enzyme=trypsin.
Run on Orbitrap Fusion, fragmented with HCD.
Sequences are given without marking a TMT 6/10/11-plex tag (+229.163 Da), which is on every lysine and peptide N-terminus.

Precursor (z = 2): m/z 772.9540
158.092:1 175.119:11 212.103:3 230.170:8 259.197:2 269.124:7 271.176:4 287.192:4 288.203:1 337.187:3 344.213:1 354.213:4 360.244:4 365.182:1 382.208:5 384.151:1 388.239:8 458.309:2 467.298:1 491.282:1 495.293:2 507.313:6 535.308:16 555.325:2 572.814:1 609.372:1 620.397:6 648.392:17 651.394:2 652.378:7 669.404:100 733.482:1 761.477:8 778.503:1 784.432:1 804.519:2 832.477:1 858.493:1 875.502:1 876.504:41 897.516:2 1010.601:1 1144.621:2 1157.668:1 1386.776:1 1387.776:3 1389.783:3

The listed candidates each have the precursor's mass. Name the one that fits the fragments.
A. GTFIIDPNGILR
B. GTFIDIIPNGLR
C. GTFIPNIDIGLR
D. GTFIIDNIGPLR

Candidate A, GTFIIDPNGILR. Matched b and y ion counts: 15 for A, 11 for B, 10 for C and 13 for D.

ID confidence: confident
Fragment annotation: 669.404 y6, 876.504 b6, 648.392 b4, 535.308 b3, 175.119 y1, 230.170 tag ion, 761.477 b5, 388.239 b2, 652.378 y6-NH3, 269.124 PNG internal, 620.397 a4, 507.313 a3, 382.208 PNGI internal, 287.192 b1, 360.244 a2, 271.176 y2-NH3, 212.103 PN internal, 1144.621 b9, 458.309 y4, 555.325 y5-NH3, 897.516 y8, 495.293 PNGIL internal, 259.197 a1, 158.092 y1-NH3, 288.203 y2, 733.482 a5, 384.151 DPNG internal, 1010.601 y9, 784.432 y7, 858.493 b6-H2O, 1157.668 y10